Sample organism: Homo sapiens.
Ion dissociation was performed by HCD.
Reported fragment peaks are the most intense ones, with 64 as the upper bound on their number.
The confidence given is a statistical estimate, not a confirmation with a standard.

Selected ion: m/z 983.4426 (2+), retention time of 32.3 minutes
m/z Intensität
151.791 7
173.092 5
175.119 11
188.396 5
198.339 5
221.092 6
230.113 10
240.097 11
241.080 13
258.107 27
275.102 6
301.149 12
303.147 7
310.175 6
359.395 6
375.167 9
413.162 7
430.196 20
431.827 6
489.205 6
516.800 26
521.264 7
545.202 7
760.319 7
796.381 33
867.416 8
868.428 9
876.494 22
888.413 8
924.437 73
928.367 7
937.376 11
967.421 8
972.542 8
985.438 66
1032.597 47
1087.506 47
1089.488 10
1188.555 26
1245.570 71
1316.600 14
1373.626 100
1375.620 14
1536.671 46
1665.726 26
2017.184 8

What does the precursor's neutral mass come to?
1964.871 Da, which is the difference m/z − 1.00728 multiplied by 2.

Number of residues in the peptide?
It has 20 residues.

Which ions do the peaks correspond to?
175.12 = y1; 521.26 = y5; 796.38 = y8; 867.42 = y9; 924.44 = y10; 1087.51 = y11; 1188.56 = y12; 1245.57 = y13; 1316.60 = y14; 1373.63 = y15; 1536.67 = y16; 1665.73 = y17; 173.09 = b2; 301.15 = b3; 430.20 = b4; 888.41 = y18-H2O 2+; 413.16 = b4-NH3; 760.32 = b8-H2O; 221.09 = int YG; 230.11 = int AGT; 240.10 = int QE-H2O; 258.11 = int QE

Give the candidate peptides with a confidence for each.
TAQEYGAGTYGASSTTSTGR
Confidence: 0.99